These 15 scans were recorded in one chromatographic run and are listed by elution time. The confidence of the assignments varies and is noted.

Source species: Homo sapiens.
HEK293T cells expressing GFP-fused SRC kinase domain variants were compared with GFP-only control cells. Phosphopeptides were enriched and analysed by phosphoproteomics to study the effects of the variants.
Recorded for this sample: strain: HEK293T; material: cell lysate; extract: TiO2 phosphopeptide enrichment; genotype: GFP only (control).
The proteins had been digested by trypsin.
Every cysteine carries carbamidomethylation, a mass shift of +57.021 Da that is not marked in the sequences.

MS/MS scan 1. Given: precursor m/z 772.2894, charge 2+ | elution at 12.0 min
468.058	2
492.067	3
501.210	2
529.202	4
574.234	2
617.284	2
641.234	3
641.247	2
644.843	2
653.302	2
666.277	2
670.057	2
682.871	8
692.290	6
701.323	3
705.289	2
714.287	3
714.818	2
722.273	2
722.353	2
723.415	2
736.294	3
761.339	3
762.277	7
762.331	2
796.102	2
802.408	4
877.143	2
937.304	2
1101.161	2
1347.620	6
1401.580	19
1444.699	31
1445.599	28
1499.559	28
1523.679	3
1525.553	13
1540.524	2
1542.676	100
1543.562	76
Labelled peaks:
| m/z | ion |
|---|---|
| 501.210 | a4 |
| 529.202 | b4 |
| 641.234 | y11^2 |
| 761.339 | y7 |
| 937.304 | b8 |
| 1543.562 | p |
Peptide candidates: {"FDHESS(+79.97)PGTDEDK": "tentative, 55%", "FDHES(+79.97)SPGTDEDK": "doubtful, 35%"}
The peaks do not settle the modification site.
Protein: Peptidyl-prolyl cis-trans isomerase G (PPIG, Q13427)

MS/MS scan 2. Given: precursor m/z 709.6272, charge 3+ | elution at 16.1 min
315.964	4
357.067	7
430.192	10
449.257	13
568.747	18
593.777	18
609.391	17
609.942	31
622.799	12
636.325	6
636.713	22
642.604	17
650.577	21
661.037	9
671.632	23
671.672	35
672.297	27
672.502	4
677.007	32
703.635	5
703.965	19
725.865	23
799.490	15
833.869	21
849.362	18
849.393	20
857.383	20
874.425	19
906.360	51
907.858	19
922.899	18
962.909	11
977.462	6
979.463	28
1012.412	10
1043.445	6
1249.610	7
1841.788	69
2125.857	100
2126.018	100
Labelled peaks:
| m/z | ion |
|---|---|
| 430.192 | b4 |
| 593.777 | y10^2 |
| 703.635 | p-H2O^3 |
| 857.383 | y15-H3PO4^2 |
| 906.360 | y15^2 |
| 962.909 | y16^2 |
Peptide candidates: {"DSLNTS(+79.97)ENDSEHQTNVTR": "doubtful, 20%", "DSLNTSENDSEHQT(+79.97)NVTR": "doubtful, 15%", "DSLNTSENDSEHQTNVT(+79.97)R": "doubtful, 10%", "DSLNT(+79.97)SENDSEHQTNVTR": "doubtful, 10%"}
The peaks do not settle the modification site.

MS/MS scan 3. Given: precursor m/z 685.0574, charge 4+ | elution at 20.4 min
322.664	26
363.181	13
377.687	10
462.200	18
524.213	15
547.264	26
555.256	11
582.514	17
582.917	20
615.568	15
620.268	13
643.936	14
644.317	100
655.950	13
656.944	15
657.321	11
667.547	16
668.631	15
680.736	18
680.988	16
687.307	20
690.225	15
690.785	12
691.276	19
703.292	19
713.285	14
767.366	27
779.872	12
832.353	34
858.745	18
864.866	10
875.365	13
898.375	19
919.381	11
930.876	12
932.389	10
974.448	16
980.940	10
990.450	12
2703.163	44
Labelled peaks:
| m/z | ion |
|---|---|
| 322.664 | y6^2 |
| 363.181 | y3 |
| 377.687 | y7-H2O^2 |
| 547.264 | y5 |
| 644.317 | y6 |
| 655.950 | b20^3 |
| 657.321 | y14^2 |
| 832.353 | b16^2 |
| 930.876 | b19-H2O^2 |
Peptide candidates: {"RKSEDGT(+79.97)PAEDGTPAATGGSQPPSMGR": "doubtful, 25%", "RKSEDGTPAEDGT(+79.97)PAATGGSQPPSMGR": "doubtful, 25%", "RKS(+79.97)EDGTPAEDGTPAATGGSQPPSMGR": "doubtful, 10%"}
The peaks do not settle the modification site.

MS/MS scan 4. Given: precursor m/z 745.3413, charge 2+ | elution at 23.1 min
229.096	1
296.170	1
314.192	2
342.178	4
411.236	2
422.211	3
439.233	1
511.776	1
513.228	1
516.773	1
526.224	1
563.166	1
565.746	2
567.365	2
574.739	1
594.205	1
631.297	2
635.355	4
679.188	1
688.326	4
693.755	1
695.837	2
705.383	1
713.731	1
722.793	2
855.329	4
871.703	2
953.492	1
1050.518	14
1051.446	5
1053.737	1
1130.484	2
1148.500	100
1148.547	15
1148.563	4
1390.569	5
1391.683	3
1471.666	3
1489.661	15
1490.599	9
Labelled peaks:
| m/z | ion |
|---|---|
| 229.096 | b3 |
| 342.178 | b4 |
| 411.236 | a5 |
| 422.211 | b5-NH3 |
| 439.233 | b5 |
| 526.224 | y10^2 |
| 565.746 | y11-H2O^2 |
| 631.297 | y12^2 |
| 635.355 | b7 |
| 688.326 | y7 |
| 855.329 | y8 |
| 1050.518 | y11-H3PO4 |
| 1051.446 | y10 |
| 1130.484 | y11-H2O |
| 1148.500 | y11 |
Peptide candidates: {"GGNLPPVS(+79.97)PNDSGAK": "fairly confident, 90%"}
Modifications: phosphorylation on S8
Calculated monoisotopic mass: 1488.6610 Da
Precursor error: +4.7 ppm
Protein: Protein TASOR (TASOR, Q9UK61)

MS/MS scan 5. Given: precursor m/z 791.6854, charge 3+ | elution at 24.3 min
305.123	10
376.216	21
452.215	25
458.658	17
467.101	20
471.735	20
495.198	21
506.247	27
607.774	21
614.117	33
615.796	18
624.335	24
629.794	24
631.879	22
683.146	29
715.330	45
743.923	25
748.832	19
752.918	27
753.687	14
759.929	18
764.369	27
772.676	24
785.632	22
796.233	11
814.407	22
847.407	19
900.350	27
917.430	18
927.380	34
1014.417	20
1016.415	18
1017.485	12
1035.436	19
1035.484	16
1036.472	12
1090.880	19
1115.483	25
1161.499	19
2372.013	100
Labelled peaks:
| m/z | ion |
|---|---|
| 376.216 | y4 |
| 471.735 | b8^2 |
| 607.774 | y12^2 |
| 629.794 | b11^2 |
| 715.330 | b6 |
| 814.407 | b7 |
| 847.407 | y9 |
| 1014.417 | y10 |
| 1017.485 | y11-H3PO4 |
| 1036.472 | b20-H3PO4^2 |
| 1115.483 | y11 |
Peptide candidates: {"RQDSDLVQCGVTS(+79.97)PSSAEATGK": "doubtful, 30%", "RQDSDLVQCGVTSPSS(+79.97)AEATGK": "doubtful, 30%", "RQDSDLVQCGVTSPS(+79.97)SAEATGK": "doubtful, 25%"}
The peaks do not settle the modification site.
Protein: Chromobox protein homolog 8 (CBX8, Q9HC52)

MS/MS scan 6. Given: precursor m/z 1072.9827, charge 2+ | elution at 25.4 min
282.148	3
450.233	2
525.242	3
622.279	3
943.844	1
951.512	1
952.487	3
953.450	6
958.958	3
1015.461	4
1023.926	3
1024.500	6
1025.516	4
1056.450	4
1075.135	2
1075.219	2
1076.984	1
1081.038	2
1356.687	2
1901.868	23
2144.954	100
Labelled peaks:
| m/z | ion |
|---|---|
| 450.233 | y4 |
| 622.279 | b6 |
| 1015.461 | y19^2 |
| 1356.687 | y13 |
| 1901.868 | y18 |
| 2144.954 | p |
Peptide candidates: {"DQPPSPS(+79.97)PPPQSEALSSTSR": "leaning, 65%", "DQPPS(+79.97)PSPPPQSEALSSTSR": "doubtful, 15%"}
The peaks do not settle the modification site.

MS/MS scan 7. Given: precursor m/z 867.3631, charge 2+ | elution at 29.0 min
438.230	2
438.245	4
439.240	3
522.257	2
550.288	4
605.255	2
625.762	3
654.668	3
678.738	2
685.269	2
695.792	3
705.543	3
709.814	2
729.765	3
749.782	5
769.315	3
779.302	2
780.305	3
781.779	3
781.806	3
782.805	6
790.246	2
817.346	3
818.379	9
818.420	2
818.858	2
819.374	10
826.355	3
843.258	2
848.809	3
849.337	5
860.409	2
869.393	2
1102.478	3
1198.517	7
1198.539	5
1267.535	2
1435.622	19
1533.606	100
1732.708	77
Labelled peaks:
| m/z | ion |
|---|---|
| 438.230 | b5-H3PO4 |
| 818.379 | p-H3PO4^2 |
| 826.355 | y6 |
| 1198.517 | y10 |
| 1267.535 | y11-H3PO4 |
| 1435.622 | y13-H3PO4 |
| 1533.606 | y13 |
Peptide candidates: {"SLPAS(+79.97)PSTSDFCQTR": "fairly confident, 90%"}
Modifications: phosphorylation on S5
Calculated monoisotopic mass: 1732.7128 Da
Precursor error: -0.6 ppm
Protein: Afadin- and alpha-actinin-binding protein (SSX2IP, Q9Y2D8)

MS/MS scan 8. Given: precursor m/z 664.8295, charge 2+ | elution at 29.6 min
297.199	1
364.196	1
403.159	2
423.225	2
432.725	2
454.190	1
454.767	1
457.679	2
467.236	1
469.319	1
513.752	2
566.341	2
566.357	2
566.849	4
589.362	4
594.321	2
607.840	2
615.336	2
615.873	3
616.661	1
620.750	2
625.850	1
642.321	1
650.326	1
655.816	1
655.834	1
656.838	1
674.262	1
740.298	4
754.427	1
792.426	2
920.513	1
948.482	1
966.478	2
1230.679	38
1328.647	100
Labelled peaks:
| m/z | ion |
|---|---|
| 589.362 | y5 |
| 642.321 | b6-H3PO4 |
| 655.816 | p-H2O^2 |
| 740.298 | b6 |
| 966.478 | b8 |
| 1328.647 | p |
Peptide candidates: {"RIS(+79.97)TSDILSEK": "doubtful, 20%", "RISTS(+79.97)DILSEK": "doubtful, 20%", "RIST(+79.97)SDILSEK": "doubtful, 15%"}
The peaks do not settle the modification site.

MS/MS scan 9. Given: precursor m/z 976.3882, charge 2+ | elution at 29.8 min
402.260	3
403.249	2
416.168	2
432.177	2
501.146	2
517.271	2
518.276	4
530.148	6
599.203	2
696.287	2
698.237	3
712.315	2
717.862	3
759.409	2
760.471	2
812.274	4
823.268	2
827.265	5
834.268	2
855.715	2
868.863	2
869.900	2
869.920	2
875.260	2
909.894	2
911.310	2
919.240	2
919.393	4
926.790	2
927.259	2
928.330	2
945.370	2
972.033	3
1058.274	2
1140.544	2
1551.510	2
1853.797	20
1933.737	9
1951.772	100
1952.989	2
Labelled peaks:
| m/z | ion |
|---|---|
| 517.271 | y5 |
| 530.148 | b5 |
| 698.237 | b7 |
| 812.274 | b8 |
| 1951.772 | p |
Peptide candidates: {"TSSSS(+79.97)PANS(+79.97)DVEIDGIGR": "tentative, 40%", "TSSS(+79.97)SPANS(+79.97)DVEIDGIGR": "doubtful, 15%", "TS(+79.97)SSSPANS(+79.97)DVEIDGIGR": "doubtful, 15%", "TSS(+79.97)SSPANS(+79.97)DVEIDGIGR": "doubtful, 15%"}
The peaks do not settle the modification site.
Protein: Zinc finger C3H1 domain-containing protein (ZFC3H1, O60293)

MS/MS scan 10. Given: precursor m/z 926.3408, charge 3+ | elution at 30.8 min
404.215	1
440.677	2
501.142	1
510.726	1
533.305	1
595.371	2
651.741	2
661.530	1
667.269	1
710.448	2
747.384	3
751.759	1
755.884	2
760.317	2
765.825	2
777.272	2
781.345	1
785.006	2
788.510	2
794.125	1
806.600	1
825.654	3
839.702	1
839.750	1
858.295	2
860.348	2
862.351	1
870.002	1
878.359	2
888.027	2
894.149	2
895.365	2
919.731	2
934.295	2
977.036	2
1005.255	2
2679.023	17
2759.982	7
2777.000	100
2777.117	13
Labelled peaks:
| m/z | ion |
|---|---|
| 404.215 | y3 |
| 501.142 | b4 |
| 510.726 | y8^2 |
| 651.741 | y10^2 |
| 667.269 | y11-H3PO4^2 |
| 760.317 | b7-H3PO4 |
| 858.295 | b7 |
| 2777.000 | p |
Peptide candidates: {"FGES(+79.97)EEVEMEVES(+79.97)DEEDDKQEK": "fairly confident, 90%"}
Modifications: phosphorylation on S4 and phosphorylation on S13
Calculated monoisotopic mass: 2775.9871 Da
Precursor error: +4.8 ppm
Protein: Splicing factor 3A subunit 1 (SF3A1, Q15459)

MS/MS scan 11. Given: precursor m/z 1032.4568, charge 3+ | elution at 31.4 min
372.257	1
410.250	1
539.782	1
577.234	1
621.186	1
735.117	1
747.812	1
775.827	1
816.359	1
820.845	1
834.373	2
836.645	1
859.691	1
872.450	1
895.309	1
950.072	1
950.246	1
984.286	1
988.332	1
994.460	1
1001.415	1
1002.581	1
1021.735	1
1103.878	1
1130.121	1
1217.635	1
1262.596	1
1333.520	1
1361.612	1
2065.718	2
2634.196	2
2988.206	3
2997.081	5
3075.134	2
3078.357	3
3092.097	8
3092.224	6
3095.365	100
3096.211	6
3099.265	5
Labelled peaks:
| m/z | ion |
|---|---|
| 372.257 | y3 |
| 895.309 | b10-H2O |
| 3095.365 | p |
Peptide candidates: {"AESS(+79.97)SGGGTVPSSAGILEQGPSPGDGS(+79.97)PPKPK": "doubtful, 10%", "AES(+79.97)SSGGGTVPSSAGILEQGPSPGDGS(+79.97)PPKPK": "doubtful, 10%", "AESSS(+79.97)GGGTVPSSAGILEQGPSPGDGS(+79.97)PPKPK": "doubtful, 10%", "AESSSGGGT(+79.97)VPSSAGILEQGPSPGDGS(+79.97)PPKPK": "doubtful, 5%"}
The peaks do not settle the modification site.

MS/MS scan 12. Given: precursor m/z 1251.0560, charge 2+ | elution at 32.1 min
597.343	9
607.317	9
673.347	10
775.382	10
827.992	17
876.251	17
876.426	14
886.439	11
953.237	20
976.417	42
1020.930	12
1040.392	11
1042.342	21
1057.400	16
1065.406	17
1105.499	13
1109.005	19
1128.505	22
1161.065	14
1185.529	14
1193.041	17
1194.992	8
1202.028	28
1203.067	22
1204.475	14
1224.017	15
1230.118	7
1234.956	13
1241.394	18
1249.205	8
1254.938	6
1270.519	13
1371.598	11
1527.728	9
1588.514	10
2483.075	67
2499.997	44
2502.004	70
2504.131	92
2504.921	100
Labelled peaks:
| m/z | ion |
|---|---|
| 597.343 | y5 |
| 775.382 | b7 |
| 876.426 | b8 |
| 976.417 | y8 |
| 1185.529 | y20-NH3^2 |
| 1527.728 | y13-H3PO4 |
Peptide candidates: {"NTVFQQGTQQTYEPDS(+79.97)PPEVR": "tentative, 60%"}

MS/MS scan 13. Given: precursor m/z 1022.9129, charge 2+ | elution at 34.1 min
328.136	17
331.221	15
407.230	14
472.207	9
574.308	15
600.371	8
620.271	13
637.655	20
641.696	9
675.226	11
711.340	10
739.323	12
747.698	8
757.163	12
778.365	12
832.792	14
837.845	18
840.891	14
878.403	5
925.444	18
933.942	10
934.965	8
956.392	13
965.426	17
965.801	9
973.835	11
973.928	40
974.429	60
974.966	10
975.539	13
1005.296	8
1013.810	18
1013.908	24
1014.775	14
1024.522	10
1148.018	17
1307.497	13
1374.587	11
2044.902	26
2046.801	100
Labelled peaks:
| m/z | ion |
|---|---|
| 331.221 | y2 |
| 472.207 | b5 |
| 574.308 | y4 |
| 711.340 | b8-H3PO4 |
| 837.845 | y13^2 |
| 973.928 | p-H3PO4^2 |
| 974.429 | p-H3PO4^2 iso1 |
| 1013.908 | p-H2O^2 |
Peptide candidates: {"APSDTGS(+79.97)LS(+79.97)PPWDQDRR": "leaning, 75%", "APSDT(+79.97)GSLS(+79.97)PPWDQDRR": "doubtful, 10%"}
The peaks do not settle the modification site.
Protein: Melanoma inhibitory activity protein 2 (MIA2, Q96PC5)

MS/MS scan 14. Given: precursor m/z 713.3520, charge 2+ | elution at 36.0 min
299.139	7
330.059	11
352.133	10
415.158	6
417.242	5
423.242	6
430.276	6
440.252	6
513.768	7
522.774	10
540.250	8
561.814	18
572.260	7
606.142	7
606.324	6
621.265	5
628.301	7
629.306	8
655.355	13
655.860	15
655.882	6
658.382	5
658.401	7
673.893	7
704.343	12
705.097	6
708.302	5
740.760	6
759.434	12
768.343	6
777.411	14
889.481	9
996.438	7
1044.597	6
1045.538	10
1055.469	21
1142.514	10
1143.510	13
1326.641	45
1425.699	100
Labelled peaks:
| m/z | ion |
|---|---|
| 430.276 | y4 |
| 440.252 | b5-H3PO4 |
| 522.774 | y10-H3PO4^2 |
| 628.301 | y11^2 |
| 658.382 | y6 |
| 704.343 | p-H2O^2 |
| 759.434 | y7 |
| 996.438 | b9 |
| 1055.469 | y9 |
| 1142.514 | y10 |
| 1143.510 | y10 iso1 |
| 1326.641 | y12 |
| 1425.699 | p |
Peptide candidates: {"VALSS(+79.97)ETEVALAR": "fairly confident, 90%", "VALS(+79.97)SETEVALAR": "doubtful, 5%"}
The peaks do not settle the modification site.
Modifications: phosphorylation on S5
Calculated monoisotopic mass: 1424.6912 Da
Precursor error: -1.2 ppm
Protein: Microtubule-associated protein 4 (MAP4, P27816)

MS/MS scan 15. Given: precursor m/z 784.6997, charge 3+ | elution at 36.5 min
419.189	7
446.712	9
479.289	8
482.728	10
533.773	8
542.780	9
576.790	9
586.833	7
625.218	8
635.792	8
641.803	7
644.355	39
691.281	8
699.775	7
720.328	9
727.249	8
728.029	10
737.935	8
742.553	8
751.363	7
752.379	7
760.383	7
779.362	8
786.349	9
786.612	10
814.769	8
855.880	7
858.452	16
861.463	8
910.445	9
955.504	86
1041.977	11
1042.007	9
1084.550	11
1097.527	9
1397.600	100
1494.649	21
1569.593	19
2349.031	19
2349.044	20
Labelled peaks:
| m/z | ion |
|---|---|
| 533.773 | y9-H2O^2 |
| 542.780 | y9^2 |
| 644.355 | y5 |
| 779.362 | y13^2 |
| 858.452 | y7 |
| 955.504 | y8 |
| 1084.550 | y9 |
| 1097.527 | y18^2 |
| 1397.600 | b12 |
| 1494.649 | b13 |
Peptide candidates: {"TGLS(+79.97)IRSSQEEEPVDPQLMR": "doubtful, 30%", "TGLSIRS(+79.97)SQEEEPVDPQLMR": "doubtful, 25%", "TGLSIRSS(+79.97)QEEEPVDPQLMR": "doubtful, 20%", "T(+79.97)GLSIRSSQEEEPVDPQLMR": "doubtful, 15%"}
The peaks do not settle the modification site.
Protein: Pre-B-cell leukemia transcription factor 2 (PBX2, P40425)